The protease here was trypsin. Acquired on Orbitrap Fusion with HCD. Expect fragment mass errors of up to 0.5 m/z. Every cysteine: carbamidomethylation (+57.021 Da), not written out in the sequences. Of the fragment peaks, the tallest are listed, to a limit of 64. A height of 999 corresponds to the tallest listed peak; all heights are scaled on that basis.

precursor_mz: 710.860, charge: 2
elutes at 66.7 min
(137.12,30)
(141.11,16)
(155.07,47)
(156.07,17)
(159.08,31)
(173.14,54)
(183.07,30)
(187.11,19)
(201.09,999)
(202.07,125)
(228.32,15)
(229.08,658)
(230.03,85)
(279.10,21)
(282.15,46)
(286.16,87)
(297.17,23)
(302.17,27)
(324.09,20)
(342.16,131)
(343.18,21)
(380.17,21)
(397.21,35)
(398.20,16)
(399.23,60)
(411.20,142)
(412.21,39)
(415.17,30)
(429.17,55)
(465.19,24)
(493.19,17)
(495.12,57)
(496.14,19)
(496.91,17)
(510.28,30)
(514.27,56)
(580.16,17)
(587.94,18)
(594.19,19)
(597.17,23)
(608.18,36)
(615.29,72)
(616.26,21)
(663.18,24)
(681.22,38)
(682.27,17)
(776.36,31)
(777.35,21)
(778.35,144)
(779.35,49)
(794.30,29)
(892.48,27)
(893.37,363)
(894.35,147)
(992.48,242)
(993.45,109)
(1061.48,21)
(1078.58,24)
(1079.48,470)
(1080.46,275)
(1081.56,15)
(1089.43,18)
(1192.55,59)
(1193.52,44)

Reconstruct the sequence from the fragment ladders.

Precursor m/z = 710.860, charge = 2+, neutral mass = 1419.705 Da.

y fragments, read from the C-terminus, starting with one water and one proton (19.018):
y? 155.07: +136.05 = a stretch that the mass alone does not identify
y? 286.16: +131.09 = M
y? 399.23: +113.07 = L/I
y? 514.27: +115.04 = D
y? 615.29: +101.02 = T
y? 778.35: +163.06 = Y
y? 893.37: +115.02 = D
y? 992.48: +99.11 = V
y? 1079.48: +87.00 = S
y? 1192.55: +113.07 = L/I
What is left from the last y ion to MH+: 228.16 = tentatively D + L/I, or E + V, or M + P, or N + N, order unknown

In the b series, reading runs from the N-terminus and begins at a proton (1.007):
b2 229.08: +228.07 = tentatively D + L/I, or E + V, or M + P, or N + N, order unknown
b3 342.16: +113.08 = L/I
b4 429.17: +87.01 = S

These singly charged ions give only part of the sequence: [228.07 Da]LSVDYTDLM[136.05 Da]. Mass does not tell L from I, so L stands for either.

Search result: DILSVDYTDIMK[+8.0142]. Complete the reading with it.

228.07 = DI (calculated 228.111)
136.05 = K[+8.0142] (calculated 136.109)
Peptide mass: 1419.705 Da (calculated).

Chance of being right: 0.99
Fragment assignments:
y1-H2O 137.12
y1 155.07
a2 201.09
b2 229.08
y2 286.16
b3 342.16
y3 399.23
b4-H2O 411.20
b4 429.17
b5-H2O 510.28
y4 514.27
y5 615.29
y5 M+1 616.26
y6 778.35
y6 M+1 779.35
y7 893.37
y7 M+1 894.35
y8 992.48
y8 M+1 993.45
y9-H2O 1061.48
y9 1079.48
y9 M+1 1080.46
y10 1192.55
y10 M+1 1193.52